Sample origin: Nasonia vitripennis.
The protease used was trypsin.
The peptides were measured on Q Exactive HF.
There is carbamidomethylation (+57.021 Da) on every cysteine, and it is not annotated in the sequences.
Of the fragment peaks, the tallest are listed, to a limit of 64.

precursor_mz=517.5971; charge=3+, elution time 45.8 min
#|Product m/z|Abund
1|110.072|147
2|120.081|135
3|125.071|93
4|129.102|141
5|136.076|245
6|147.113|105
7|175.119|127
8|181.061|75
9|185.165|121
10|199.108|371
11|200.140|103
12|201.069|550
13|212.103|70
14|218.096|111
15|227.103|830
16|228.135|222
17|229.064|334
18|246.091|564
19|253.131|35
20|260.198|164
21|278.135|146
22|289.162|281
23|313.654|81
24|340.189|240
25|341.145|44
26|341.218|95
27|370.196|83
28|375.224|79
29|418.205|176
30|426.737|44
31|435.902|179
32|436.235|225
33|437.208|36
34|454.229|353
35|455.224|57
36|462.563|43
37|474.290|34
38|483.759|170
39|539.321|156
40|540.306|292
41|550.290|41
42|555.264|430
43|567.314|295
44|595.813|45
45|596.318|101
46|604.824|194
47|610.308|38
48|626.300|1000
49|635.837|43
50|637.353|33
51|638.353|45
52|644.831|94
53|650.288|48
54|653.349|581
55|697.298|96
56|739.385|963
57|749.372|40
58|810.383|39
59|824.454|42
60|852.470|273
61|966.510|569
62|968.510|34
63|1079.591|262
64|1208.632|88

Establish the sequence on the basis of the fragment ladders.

The precursor ion at m/z 517.5971 carries charge 3+, so its neutral mass is 1549.769 Da.

Here is the y series, read from the C-terminus and starting from water plus a proton (19.018):
y1 175.119: +156.101 = R
y2 289.162: +114.043 = N
y3 418.205: +129.043 = E
y4 555.264: +137.059 = H
y5 626.300: +71.036 = A
y6 739.385: +113.085 = L/I
y7 852.470: +113.085 = L/I
y8 966.510: +114.040 = N
y9 1079.591: +113.081 = L/I
y10 1208.632: +129.041 = E
Step from the last y ion to MH+: 342.14 = an unassigned stretch

These singly charged ions give only part of the sequence: (342.14 Da)ELNLLAHENR. L stands for leucine or isoleucine, which have the same mass.

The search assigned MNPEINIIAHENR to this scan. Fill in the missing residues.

Gap 342.14 -> MNP (342.136)
Peptide mass: 1549.767 Da (calculated).

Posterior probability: 99%
Matched peaks:
y_5: 626.30
y_6: 739.39
internal PE: 227.10
y_11^2: 653.35
y_8: 966.51
b_2: 246.09
y_4: 555.26
internal PE-CO: 199.11
internal NPEI: 454.23
b_2-NH3: 229.06
internal PEINI: 567.31
y_9^2: 540.31
y_2: 289.16
y_7: 852.47
y_9: 1079.59
internal PEI: 340.19
y_11^3 13C: 436.24
internal IN: 228.14
y_10^2: 604.82
y_11^3: 435.90
y_3: 418.21
y_8^2: 483.76
H immonium: 110.07
y_4^2: 278.14
y_1: 175.12
a_2: 218.10
internal IN-CO: 200.14
internal INI: 341.22
y_11-NH3^2: 644.83
y_10: 1208.63
y_6^2: 370.20
y_5^2: 313.65
internal NP: 212.10
y_10-H2O^2: 595.81
y_7^2: 426.74
internal NPE: 341.15